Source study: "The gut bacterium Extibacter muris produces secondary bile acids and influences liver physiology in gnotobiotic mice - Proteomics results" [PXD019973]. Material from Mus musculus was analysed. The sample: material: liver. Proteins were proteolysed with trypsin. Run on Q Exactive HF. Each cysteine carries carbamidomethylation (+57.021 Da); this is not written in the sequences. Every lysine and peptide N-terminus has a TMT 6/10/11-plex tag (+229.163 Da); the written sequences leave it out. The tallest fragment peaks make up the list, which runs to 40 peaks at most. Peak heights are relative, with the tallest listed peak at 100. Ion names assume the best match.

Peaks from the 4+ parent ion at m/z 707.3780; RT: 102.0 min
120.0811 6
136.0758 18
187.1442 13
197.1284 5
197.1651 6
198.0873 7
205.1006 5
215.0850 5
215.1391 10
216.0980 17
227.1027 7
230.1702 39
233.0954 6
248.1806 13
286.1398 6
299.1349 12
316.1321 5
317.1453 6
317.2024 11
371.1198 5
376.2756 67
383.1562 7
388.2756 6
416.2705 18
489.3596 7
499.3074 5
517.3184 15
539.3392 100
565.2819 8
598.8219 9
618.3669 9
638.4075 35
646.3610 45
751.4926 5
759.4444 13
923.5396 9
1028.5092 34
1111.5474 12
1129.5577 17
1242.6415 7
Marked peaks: 376.2756 [y1+ +K]; 539.3392 [y2+ +Y]; 638.4075 [y3+ +V]; 751.4926 [y4+ +I]; 923.5396 [y6+ +GD]; 317.2024 [b1+ +S]; 416.2705 [b2+ +V]; 517.3184 [b3+ +T]; 646.3610 [b4+ +E]; 759.4444 [b5+ +L]; 1028.5092 [b8+ +N(-17.03)GD]; 1129.5577 [b9+ +T]; 1242.6415 [b10+ +I]; 499.3074 [b3-H2O+]; 1111.5474 [b9-H2O+]; 388.2756 [a2+]; 618.3669 [a4+]; 187.1442 [int. TI-CO]; 197.1284 [int. TI-H2O]; 198.0873 [int. TN-H2O]; 205.1006 [int. TM-CO]; 215.0850 [int. TM-H2O]; 215.1391 [int. TI]; 216.0980 [int. TN]; 233.0954 [int. TM]; 286.1398 [int. LGD]; 299.1349 [int. TNT-H2O]; 317.1453 [int. TNT]; 371.1198 [int. N(-17.03)GDT]; 383.1562 [int. LN(-17.03)GD]; 136.0758 [imm(Y)]; 230.1702 [intact tag]
Leading candidate: SVTELN(-17.03)GDTITNTMTLGDIVYK
ID confidence: 70%
Precursor neutral mass: 2825.483 Da